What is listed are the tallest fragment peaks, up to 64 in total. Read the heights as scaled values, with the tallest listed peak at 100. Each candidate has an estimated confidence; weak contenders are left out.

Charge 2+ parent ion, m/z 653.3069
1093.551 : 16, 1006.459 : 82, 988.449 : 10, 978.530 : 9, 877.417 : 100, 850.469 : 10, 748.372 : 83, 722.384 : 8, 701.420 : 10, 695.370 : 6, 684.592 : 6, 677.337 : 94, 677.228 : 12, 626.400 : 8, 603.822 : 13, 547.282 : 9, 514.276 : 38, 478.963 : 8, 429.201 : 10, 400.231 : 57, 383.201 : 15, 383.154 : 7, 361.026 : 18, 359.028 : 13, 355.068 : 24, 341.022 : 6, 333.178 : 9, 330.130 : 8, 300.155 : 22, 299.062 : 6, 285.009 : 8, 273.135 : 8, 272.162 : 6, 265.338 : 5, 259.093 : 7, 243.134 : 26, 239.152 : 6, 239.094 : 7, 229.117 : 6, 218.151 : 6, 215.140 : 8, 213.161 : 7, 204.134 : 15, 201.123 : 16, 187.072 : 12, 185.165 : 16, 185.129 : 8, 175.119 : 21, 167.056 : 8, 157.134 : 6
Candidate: ADIEEAYNPQR, firm
Modifications: none | Molecular formula: C55H84N16O21 | Calculated monoisotopic mass: 1304.5997 Da | Mass error: -0.3 ppm | Bonds covered: 8 of 10 | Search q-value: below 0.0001 | Protein: Archaemetzincin (aq_459, O66764) | Neutral mass: 1304.599 Da
Matched peaks:
1093.551 : 16 "unassigned", 1006.459 : 82 "y8", 988.449 : 10 "y8-H2O", 978.530 : 9 "unassigned", 877.417 : 100 "y7", 850.469 : 10 "unassigned", 748.372 : 83 "y6", 722.384 : 8 "unassigned", 701.420 : 10 "unassigned", 695.370 : 6 "unassigned", 684.592 : 6 "unassigned", 677.337 : 94 "y5", 677.228 : 12 "unassigned", 626.400 : 8 "unassigned", 603.822 : 13 "unassigned", 547.282 : 9 "unassigned", 514.276 : 38 "y4", 478.963 : 8 "unassigned", 429.201 : 10 "b4", 400.231 : 57 "y3", 383.201 : 15 "y3-NH3", 383.154 : 7 "unassigned", 361.026 : 18 "unassigned", 359.028 : 13 "unassigned", 355.068 : 24 "unassigned", 341.022 : 6 "unassigned", 333.178 : 9 "unassigned", 330.130 : 8 "int. EEA", 300.155 : 22 "b3", 299.062 : 6 "unassigned", 285.009 : 8 "unassigned", 273.135 : 8 "unassigned", 272.162 : 6 "a3", 265.338 : 5 "unassigned", 259.093 : 7 "int. EE", 243.134 : 26 "int. IE", 239.152 : 6 "unassigned", 239.094 : 7 "unassigned", 229.117 : 6 "int. DI", 218.151 : 6 "unassigned", 215.140 : 8 "int. IE-CO", 213.161 : 7 "unassigned", 204.134 : 15 "unassigned", 201.123 : 16 "int. DI-CO", 187.072 : 12 "b2", 185.165 : 16 "unassigned", 185.129 : 8 "unassigned", 175.119 : 21 "y1", 167.056 : 8 "unassigned", 157.134 : 6 "unassigned"

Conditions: The sample was obtained from Aquifex aeolicus. Recorded for this sample: strain: VF5; material: cells; medium: SME mineral medium with H2/CO2 and thiosulfate; time: late exponential phase; extract: soluble fraction. Proteolytic enzyme: trypsin. Instrument: Q Exactive, HCD.